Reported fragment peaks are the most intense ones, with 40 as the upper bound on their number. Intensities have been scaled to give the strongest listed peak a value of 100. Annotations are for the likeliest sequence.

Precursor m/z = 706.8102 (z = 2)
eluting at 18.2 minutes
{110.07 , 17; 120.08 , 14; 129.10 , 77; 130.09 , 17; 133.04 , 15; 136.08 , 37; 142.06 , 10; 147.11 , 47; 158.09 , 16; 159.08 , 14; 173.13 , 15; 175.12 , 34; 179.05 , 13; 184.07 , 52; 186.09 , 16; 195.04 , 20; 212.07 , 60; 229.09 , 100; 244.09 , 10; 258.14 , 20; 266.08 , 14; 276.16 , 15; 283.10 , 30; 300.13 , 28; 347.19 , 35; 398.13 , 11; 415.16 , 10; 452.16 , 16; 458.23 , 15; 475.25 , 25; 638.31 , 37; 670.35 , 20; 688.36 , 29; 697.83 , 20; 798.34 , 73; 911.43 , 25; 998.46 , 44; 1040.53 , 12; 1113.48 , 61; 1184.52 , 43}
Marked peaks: 147.11 (y1 +K); 276.16 (y2 +E); 347.19 (y3 +A); 475.25 (y4 +Q); 638.31 (y5 +Y); 798.34 (y6 +C[Carbamidomethyl]); 911.43 (y7 +L); 998.46 (y8 +S); 1113.48 (y9 +D); 1184.52 (y10 +A); 229.09 (b2 +NN); 300.13 (b3 +A); 415.16 (b4 +D); 129.10 (y1-H2O); 130.09 (y1-NH3); 258.14 (y2-H2O); 458.23 (y4-NH3); 212.07 (b2-NH3); 283.10 (b3-NH3); 398.13 (b4-NH3); 158.09 (int(NA-CO)); 186.09 (int(NA)); 452.16 (int(C[Carbamidomethyl]YQ)); 133.04 (imm C(cam)); 136.08 (imm Y)
Peptide: NNADSLC[Carbamidomethyl]YQAEK
Confidence: very strong
Next best: none found
Mods: carbamidomethylation on C7
Elemental formula: C57H89N17O23S
Explained intensity: 75%
Cleavages seen: 10 of 11
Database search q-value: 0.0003
Order not fixed by the main ion series: none

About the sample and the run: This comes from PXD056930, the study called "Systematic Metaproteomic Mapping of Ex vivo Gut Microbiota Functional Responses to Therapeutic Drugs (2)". Sample details: organism: human gut metagenome; material: feces (ex vivo cultured gut microbiota). The proteins had been digested by trypsin. Peptides were fragmented with HCD and the spectra were recorded on Orbitrap Exploris 480.